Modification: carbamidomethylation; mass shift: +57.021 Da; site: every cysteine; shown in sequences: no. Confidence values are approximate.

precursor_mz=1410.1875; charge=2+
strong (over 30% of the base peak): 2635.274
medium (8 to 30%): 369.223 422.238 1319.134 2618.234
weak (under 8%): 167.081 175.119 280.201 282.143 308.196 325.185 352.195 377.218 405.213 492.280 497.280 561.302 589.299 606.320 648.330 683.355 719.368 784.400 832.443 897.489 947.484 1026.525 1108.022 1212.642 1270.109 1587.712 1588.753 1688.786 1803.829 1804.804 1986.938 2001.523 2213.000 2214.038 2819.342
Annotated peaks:
- 175.119: y1 +R
- 369.223: y3 +PP
- 497.280: y4 +Q
- 683.355: y5 +W
- 784.400: y6 +T
- 897.489: y7 +L
- 1026.525: y8 +E
- 1212.642: y10 +SV
- 1688.786: y14
- 1803.829: y15 +D
- 2214.038: y19
- 2635.274: y23
- 282.143: b3 +PSP
- 492.280: b5 +PI
- 606.320: b6 +N
- 352.195: y3-NH3
- 2618.234: y23-NH3
- 167.081: b2-H2O
- 589.299: b6-NH3
- 2819.342: parent
- 308.196: int. PPI
- 325.185: int. PIN
- 422.238: int. PPIN
- 648.330: int. PPINPE
Match: PSPPINPEAIDTTCNSVELTWQPPR (confident)
Mods: only the fixed ones
Chemical formula: C123H191N33O41S
Theoretical neutral mass: 2818.3596 Da
Error: +0.3 ppm
Intensity explained: 76%
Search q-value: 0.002
Precursor neutral mass: 2818.360 Da

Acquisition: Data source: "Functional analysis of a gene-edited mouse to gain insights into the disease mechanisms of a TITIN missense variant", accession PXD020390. Sample source (organism): Mus musculus. Conditions of this sample: material: heart. Cleaved with trypsin. MS used: Q Exactive.